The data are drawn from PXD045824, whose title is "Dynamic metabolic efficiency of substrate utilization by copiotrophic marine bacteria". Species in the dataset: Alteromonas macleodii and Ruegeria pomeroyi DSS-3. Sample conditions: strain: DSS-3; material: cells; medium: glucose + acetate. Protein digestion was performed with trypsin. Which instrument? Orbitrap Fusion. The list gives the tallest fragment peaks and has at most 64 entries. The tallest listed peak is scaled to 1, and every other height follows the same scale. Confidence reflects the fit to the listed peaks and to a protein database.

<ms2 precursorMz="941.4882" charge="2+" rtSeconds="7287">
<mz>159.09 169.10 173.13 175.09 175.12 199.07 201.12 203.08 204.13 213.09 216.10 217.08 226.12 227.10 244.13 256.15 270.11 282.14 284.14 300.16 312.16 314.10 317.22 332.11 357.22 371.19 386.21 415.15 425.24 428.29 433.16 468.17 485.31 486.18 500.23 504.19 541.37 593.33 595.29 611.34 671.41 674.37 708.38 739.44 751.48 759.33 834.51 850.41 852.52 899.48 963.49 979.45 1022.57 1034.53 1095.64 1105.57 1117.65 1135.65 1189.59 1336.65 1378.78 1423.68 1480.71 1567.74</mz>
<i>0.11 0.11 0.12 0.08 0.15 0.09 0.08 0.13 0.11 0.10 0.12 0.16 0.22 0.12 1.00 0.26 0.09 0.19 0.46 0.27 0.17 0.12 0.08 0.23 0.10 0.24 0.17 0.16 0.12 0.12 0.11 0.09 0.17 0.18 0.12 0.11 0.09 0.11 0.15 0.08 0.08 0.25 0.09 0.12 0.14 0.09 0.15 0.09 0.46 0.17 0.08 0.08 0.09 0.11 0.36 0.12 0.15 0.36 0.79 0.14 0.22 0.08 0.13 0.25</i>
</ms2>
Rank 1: TDDTAPWPDVLSVKLPQ, fairly confident
PTMs: none
Monoisotopic mass: 1880.9520 Da
From protein: Multidrug resistance protein MdtA-like barrel-sandwich hybrid domain-containing protein (SPO0111, Q5LWQ4)
Residues: 338-354
Order taken from the database: T1-D2, P6-W7, P8-L11, S12-V13, P16-Q17
Matched peaks: immonium W = 159.09 | b2-H2O = 199.07 | b2 = 217.08 | y2-H2O = 226.12 | y2-NH3 = 227.10 | y2 = 244.13 | int PDV = 312.16 | b3-H2O = 314.10 | b3 = 332.11 | y3 = 357.22 | b4-H2O = 415.15 | int PDVL = 425.24 | int LSVK = 428.29 | b4 = 433.16 | y4 = 485.31 | b5-H2O = 486.18 | b5 = 504.19 | int PWPDV = 595.29 | int PDVLSV = 611.34 | y6 = 671.41 | int PWPDVL = 708.38 | y10 = 1095.64 | y12 = 1378.78
Further peaks fit a co-eluting peptide: AMISGSFPLEQAEEAFR/2 at m/z 941.95, with y1 = 175.12 | b2 = 203.08 | y8 = 979.45 | y10 = 1189.59 | y11 = 1336.65 | y12 = 1423.68 | y13 = 1480.71 | y14 = 1567.74